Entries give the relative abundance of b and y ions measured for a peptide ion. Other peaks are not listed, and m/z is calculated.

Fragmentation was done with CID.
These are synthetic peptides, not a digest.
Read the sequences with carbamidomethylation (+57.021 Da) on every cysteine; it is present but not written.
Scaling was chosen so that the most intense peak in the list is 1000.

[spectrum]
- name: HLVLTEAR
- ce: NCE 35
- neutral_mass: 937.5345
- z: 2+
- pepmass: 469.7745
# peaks
(175.12,17) <y1> / (232.15,3) <b4^2> / (246.16,295) <y2> / (251.15,561) <b2> / (282.68,1) <b5^2> / (295.17,2) <y5^2> / (344.70,3) <y6^2> / (347.20,2) <b6^2> /
(350.22,118) <b3> / (375.20,13) <y3> / (382.72,4) <b7^2> / (401.25,3) <y7^2> / (463.30,46) <b4> / (476.25,43) <y4> / (564.35,12) <b5> / (589.33,284) <y5> /
(688.40,1000) <y6> / (693.39,192) <b6> / (764.43,15) <b7> / (801.48,192) <y7>

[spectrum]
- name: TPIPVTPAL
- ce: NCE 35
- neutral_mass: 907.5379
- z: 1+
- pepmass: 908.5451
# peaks
(300.19,222) <y3> / (312.19,73) <b3> / (401.24,140) <y4> / (409.24,18) <b4> / (508.31,105) <b5> / (597.36,1000) <y6> / (609.36,531) <b6> / (706.41,10) <b7> /
(710.44,120) <y7> / (777.45,188) <b8> / (807.50,13) <y8>

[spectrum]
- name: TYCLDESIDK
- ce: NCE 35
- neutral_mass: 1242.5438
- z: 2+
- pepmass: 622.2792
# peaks
(262.14,55) <y2> / (265.12,243) <b2> / (296.15,1) <y5^2> / (353.67,1) <y6^2> / (375.22,26) <y3> / (410.21,1) <y7^2> / (425.15,128) <b3> / (462.26,106) <y4> /
(490.22,445) <y8^2> / (538.23,52) <b4> / (571.76,120) <y9^2> / (591.30,132) <y5> / (653.26,59) <b5> / (706.33,362) <y6> / (782.30,34) <b6> / (819.41,519) <y7> /
(869.33,14) <b7> / (979.44,1000) <y8> / (982.42,28) <b8> / (1097.45,43) <b9> / (1142.50,7) <y9>

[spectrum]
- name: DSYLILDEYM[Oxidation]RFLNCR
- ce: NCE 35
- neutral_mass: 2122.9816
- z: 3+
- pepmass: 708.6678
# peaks
(203.07,1) <b2> / (225.10,4) <y3^2> / (335.15,14) <y2> / (355.18,13) <y5^2> / (366.13,96) <b3> / (433.23,74) <y6^2> / (449.19,132) <y3> / (479.21,191) <b4> /
(506.74,38) <y7^2> / (562.28,95) <y4> / (588.28,80) <y8^2> / (592.30,216) <b5> / (652.80,111) <y9^2> / (708.33,1) <b11^2> / (766.85,1000) <y11^2> / (781.86,78) <b12^2> /
(820.41,29) <b7> / (823.39,771) <y12^2> / (838.41,63) <b13^2> / (865.45,14) <y6> / (879.94,414) <y13^2> / (895.43,30) <b14^2> / (949.45,23) <b8> / (961.47,232) <y14^2> /
(975.44,11) <b15^2> / (1004.98,10) <y15^2> / (1012.48,7) <y7> / (1112.51,10) <b9> / (1175.54,18) <y8> / (1259.55,11) <b10> / (1304.59,2) <y9> / (1415.65,4) <b11>

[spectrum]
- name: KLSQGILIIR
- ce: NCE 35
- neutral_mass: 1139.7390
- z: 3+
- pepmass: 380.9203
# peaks
(144.61,4) <y2^2> / (165.11,1) <b3^2> / (175.12,17) <y1> / (201.15,86) <y3^2> / (229.14,12) <b4^2> / (242.19,68) <b2> / (257.65,349) <b5^2> / (257.69,349) <y4^2> /
(288.20,190) <y2> / (314.19,438) <b6^2> / (314.23,438) <y5^2> / (329.22,9) <b3> / (370.74,241) <b7^2> / (401.29,451) <y3> / (406.77,5) <y7^2> / (427.28,57) <b8^2> /
(450.29,32) <y8^2> / (457.28,37) <b4> / (483.82,39) <b9^2> / (506.83,11) <y9^2> / (514.30,1000) <b5> / (514.37,1000) <y4> / (627.38,205) <b6> / (627.46,205) <y5> /
(684.48,3) <y6> / (740.47,47) <b7> / (853.55,1) <b8>

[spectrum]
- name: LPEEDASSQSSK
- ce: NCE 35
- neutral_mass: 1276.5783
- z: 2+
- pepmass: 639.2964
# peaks
(211.14,127) <b2> / (234.14,71) <y2> / (312.15,19) <y6^2> / (321.18,175) <y3> / (340.19,145) <b3> / (347.67,3) <y7^2> / (405.19,8) <y8^2> / (449.24,86) <y4> /
(469.23,167) <b4> / (469.71,167) <y9^2> / (536.27,371) <y5> / (584.26,461) <b5> / (623.30,682) <y6> / (655.29,94) <b6> / (694.34,717) <y7> / (742.33,50) <b7> /
(809.36,803) <y8> / (829.36,22) <b8> / (938.41,1000) <y9> / (957.42,68) <b9> / (1044.45,42) <b10> / (1067.45,958) <y10> / (1131.48,31) <b11> / (1164.50,177) <y11>

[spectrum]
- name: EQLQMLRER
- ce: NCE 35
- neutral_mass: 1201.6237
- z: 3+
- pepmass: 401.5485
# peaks
(175.12,234) <y1> / (230.63,155) <y3^2> / (258.11,312) <b2> / (287.18,173) <y4^2> / (304.16,33) <y2> / (352.70,1000) <y5^2> / (371.19,154) <b3> / (416.73,802) <y6^2> /
(450.24,38) <b7^2> / (460.26,121) <y3> / (473.27,334) <y7^2> / (514.76,11) <b8^2> / (537.30,65) <y8^2> / (573.35,54) <y4> / (630.29,33) <b5> / (704.39,6) <y5> /
(743.38,2) <b6> / (945.53,2) <y7>

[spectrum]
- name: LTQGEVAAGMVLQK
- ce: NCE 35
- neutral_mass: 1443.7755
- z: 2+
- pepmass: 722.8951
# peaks
(215.14,10) <b2> / (275.17,47) <y2> / (343.20,23) <b3> / (388.26,265) <y3> / (400.22,34) <b4> / (409.23,10) <y8^2> / (458.77,7) <y9^2> / (487.32,273) <y4> /
(523.29,8) <y10^2> / (529.26,121) <b5> / (551.80,7) <y11^2> / (615.83,507) <y12^2> / (618.36,152) <y5> / (628.33,243) <b6> / (666.35,127) <y13^2> / (675.39,958) <y6> /
(699.37,254) <b7> / (746.42,730) <y7> / (770.40,319) <b8> / (817.46,1000) <y8> / (827.43,94) <b9> / (916.53,603) <y9> / (958.47,212) <b10> / (1045.57,116) <y10> /
(1057.53,299) <b11> / (1102.59,419) <y11> / (1170.62,154) <b12> / (1230.65,74) <y12> / (1298.68,222) <b13> / (1331.70,4) <y13>

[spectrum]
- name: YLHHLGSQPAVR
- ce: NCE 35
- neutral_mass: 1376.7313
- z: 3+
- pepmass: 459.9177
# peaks
(173.12,36) <y3^2> / (175.12,23) <y1> / (221.64,143) <y4^2> / (274.19,19) <y2> / (277.15,97) <b2> / (285.67,6) <y5^2> / (329.19,7) <y6^2> / (332.68,33) <b5^2> /
(345.22,58) <y3> / (357.70,6) <y7^2> / (361.19,95) <b6^2> / (404.71,115) <b7^2> / (414.21,70) <b3> / (414.24,70) <y8^2> / (442.28,1000) <y4> / (468.74,225) <b8^2> /
(482.77,118) <y9^2> / (517.26,13) <b9^2> / (551.27,908) <b4> / (551.30,908) <y10^2> / (552.78,138) <b10^2> / (570.34,34) <y5> / (602.32,13) <b11^2> / (607.84,94) <y11^2> /
(657.37,33) <y6> / (664.36,35) <b5> / (714.39,57) <y7> / (721.38,41) <b6> / (808.41,27) <b7> / (827.47,35) <y8> / (936.47,46) <b8> / (964.53,4) <y9>